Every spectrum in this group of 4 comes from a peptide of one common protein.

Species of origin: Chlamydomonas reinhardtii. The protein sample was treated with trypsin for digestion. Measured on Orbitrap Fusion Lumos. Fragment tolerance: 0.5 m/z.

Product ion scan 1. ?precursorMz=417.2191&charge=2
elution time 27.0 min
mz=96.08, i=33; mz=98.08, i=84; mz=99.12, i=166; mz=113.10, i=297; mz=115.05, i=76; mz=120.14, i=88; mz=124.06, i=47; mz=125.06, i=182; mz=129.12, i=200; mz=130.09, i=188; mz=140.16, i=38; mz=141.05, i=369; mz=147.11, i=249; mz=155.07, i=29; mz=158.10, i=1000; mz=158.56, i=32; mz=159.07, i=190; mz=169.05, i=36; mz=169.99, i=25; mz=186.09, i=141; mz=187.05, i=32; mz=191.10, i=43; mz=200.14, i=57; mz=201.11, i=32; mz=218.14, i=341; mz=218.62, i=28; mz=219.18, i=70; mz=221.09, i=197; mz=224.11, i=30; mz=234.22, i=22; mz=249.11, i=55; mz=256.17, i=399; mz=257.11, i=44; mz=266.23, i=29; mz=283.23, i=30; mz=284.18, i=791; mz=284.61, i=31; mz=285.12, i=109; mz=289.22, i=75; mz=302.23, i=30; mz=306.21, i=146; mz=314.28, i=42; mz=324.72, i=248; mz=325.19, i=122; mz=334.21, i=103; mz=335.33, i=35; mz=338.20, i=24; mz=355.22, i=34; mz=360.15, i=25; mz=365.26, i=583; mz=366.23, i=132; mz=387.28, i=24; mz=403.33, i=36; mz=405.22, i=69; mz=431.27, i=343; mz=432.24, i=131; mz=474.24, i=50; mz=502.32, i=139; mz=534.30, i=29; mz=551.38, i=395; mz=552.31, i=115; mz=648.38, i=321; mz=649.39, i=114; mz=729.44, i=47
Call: NAPWFAK (99%)
Peaks accounted for: 158.10 [a2]; 365.26 [y3]; 551.38 [y4]; 218.14 [y2]; 648.38 [y5]; 147.11 [y1]; 324.72 [y5++]; 129.12 [y1-H2O]; 159.07 [W immonium]; 186.09 [b2]; 366.23 [y3 isotope]; 552.31 [y4 isotope]; 649.39 [y5 isotope]; 120.14 [F immonium]; 200.14 [y2-H2O]; 169.05 [b2-NH3]; 283.23 [b3]; 266.23 [b3-NH3]; 534.30 [y4-NH3]

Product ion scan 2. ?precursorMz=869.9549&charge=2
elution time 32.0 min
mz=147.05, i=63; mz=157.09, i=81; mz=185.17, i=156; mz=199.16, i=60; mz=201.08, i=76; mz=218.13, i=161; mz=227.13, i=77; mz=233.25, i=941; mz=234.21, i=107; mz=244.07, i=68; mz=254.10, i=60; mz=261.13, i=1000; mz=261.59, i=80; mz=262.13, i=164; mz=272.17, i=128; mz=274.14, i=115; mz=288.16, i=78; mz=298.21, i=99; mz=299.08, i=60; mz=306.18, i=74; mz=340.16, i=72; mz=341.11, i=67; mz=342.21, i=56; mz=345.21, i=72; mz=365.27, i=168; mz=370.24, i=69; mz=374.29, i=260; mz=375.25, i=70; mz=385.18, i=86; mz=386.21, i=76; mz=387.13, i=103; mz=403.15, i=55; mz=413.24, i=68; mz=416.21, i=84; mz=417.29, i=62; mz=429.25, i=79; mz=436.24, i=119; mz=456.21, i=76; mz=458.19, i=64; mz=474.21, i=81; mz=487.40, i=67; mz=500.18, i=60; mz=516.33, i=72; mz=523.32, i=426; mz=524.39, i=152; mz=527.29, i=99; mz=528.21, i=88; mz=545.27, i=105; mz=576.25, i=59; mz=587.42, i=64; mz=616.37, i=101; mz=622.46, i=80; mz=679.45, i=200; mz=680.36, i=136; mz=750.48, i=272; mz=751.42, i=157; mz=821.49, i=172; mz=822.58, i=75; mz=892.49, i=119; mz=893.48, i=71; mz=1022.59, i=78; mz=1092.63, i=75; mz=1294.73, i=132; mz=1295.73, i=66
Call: FLLASDAEAAAGVSAFAK (99%)
Peaks accounted for: 261.13 [b2]; 233.25 [a2]; 523.32 [y5]; 750.48 [y8]; 374.29 [b3]; 679.45 [y7]; 821.49 [y9]; 365.27 [y3]; 218.13 [y2]; 751.42 [y8 isotope]; 524.39 [y5 isotope]; 1294.73 [y14]; 892.49 [y10]; 436.24 [y4]; 622.46 [y6]; 201.08 [y2-NH3]; 1092.63 [y12]; 822.58 [y9 isotope]; 893.48 [y10 isotope]; 375.25 [b3 isotope]; 1295.73 [y14 isotope]; 147.05 [y1]

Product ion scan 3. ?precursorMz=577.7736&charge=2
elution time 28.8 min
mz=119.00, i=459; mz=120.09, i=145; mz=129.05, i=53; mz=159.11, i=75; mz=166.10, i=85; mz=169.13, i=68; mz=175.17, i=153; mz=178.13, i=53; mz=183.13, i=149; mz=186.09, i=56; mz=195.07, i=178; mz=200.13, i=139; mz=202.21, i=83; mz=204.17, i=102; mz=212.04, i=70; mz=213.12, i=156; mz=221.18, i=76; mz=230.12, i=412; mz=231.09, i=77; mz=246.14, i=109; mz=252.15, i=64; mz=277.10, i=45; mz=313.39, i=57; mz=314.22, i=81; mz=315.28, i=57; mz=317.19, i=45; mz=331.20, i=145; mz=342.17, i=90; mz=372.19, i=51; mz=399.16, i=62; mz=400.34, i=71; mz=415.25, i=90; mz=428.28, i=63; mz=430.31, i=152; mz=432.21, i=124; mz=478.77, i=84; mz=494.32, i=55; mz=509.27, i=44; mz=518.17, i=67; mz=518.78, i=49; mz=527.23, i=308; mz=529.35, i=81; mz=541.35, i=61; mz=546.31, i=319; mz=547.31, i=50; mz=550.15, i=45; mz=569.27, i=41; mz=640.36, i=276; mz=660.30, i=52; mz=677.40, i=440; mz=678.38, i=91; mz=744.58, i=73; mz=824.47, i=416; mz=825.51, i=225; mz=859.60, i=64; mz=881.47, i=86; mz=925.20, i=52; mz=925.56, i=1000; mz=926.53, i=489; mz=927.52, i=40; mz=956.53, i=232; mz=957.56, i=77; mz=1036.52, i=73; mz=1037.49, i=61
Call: TQTFMNWAR (99%)
Peaks accounted for: 925.56 [y7]; 926.53 [y7 isotope]; 677.40 [y5]; 824.47 [y6]; 230.12 [b2]; 546.31 [y4]; 527.23 [y8++]; 825.51 [y6 isotope]; 213.12 [b2-NH3]; 175.17 [y1]; 120.09 [F immonium]; 331.20 [b3]; 432.21 [y3]; 246.14 [y2]; 678.38 [y5 isotope]; 415.25 [y3-NH3]; 881.47 [a7]; 202.21 [a2]; 314.22 [b3-NH3]; 529.35 [y4-NH3]; 159.11 [W immonium]; 1036.52 [y8-NH3]; 212.04 [b2-H2O]; 1037.49 [y8-NH3 isotope]; 660.30 [y5-NH3]; 547.31 [y4 isotope]

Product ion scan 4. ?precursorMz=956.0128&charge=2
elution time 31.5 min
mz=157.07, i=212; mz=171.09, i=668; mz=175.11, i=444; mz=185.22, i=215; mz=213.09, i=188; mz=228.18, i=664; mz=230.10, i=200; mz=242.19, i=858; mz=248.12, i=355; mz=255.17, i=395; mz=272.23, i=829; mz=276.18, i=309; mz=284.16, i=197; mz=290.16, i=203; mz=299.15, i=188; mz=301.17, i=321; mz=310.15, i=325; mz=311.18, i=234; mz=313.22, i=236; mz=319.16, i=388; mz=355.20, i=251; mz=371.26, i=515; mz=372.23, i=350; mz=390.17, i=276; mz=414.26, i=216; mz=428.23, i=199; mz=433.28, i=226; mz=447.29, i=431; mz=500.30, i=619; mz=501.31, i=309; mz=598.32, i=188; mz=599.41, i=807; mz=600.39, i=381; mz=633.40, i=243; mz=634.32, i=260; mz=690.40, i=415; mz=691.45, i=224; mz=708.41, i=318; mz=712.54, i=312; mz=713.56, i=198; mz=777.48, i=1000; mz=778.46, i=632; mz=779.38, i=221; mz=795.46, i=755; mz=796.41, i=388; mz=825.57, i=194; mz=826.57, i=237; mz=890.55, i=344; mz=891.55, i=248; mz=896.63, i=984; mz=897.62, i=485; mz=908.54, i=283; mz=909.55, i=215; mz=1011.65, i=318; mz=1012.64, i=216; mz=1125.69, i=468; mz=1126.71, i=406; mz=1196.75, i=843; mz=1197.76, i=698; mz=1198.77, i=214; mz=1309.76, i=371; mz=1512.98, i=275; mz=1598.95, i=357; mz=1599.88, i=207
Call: GLAASSDIANDALIVEVPR (99%)
Peaks accounted for: 896.63 [y8]; 242.19 [b3]; 1196.75 [y11]; 272.23 [y2]; 599.41 [y5]; 1197.76 [y11 isotope]; 171.09 [b2]; 500.30 [y4]; 371.26 [y3]; 897.62 [y8 isotope]; 1125.69 [y10]; 175.11 [y1]; 1126.71 [y10 isotope]; 600.39 [y5 isotope]; 1309.76 [y12]; 1598.95 [y15]; 1011.65 [y9]; 712.54 [y6]; 826.57 [y16-H2O++]; 313.22 [b4]; 1012.64 [y9 isotope]; 157.07 [y1-H2O]; 1599.88 [y15 isotope]; 825.57 [y7]

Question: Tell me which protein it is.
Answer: SET domain-containing protein (CHLRE_08g368700v5, A0A2K3DH51).

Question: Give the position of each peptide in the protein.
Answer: TQTFMNWAR (63-71), GLAASSDIANDALIVEVPR (91-109), NAPWFAK (134-140), FLLASDAEAAAGVSAFAK (419-436).

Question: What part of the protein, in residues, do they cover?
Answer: They cover 53 of 517 residues (10%).